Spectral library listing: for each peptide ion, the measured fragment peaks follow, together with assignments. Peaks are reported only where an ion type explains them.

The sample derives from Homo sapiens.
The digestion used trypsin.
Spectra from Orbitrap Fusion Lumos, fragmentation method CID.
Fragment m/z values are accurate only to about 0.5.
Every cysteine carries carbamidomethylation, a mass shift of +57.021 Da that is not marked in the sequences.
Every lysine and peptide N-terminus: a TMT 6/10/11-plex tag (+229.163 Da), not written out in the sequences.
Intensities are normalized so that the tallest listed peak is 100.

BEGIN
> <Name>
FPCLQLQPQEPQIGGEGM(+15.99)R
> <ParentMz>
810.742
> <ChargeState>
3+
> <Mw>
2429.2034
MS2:
1314.7/22.4 "y12"
1116.7/54.5 "b7"
1089.7/5.2 "y10"
988.6/9.2 "b6"
960.5/27.0 "y9"
875.6/21.4 "b5"
784.5/5.0 "b11^2"
778.6/5.4 "y14^2"
747.5/9.5 "b4"
722.0/6.3 "y13^2"
658.2/100.0 "y12^2"
635.4/5.0 "b3 13C"
634.4/10.8 "b3"
622.3/15.7 "y6"
481.0/18.2 "y9^2"
438.4/13.8 "b5^2"
END
Match probability: 0.99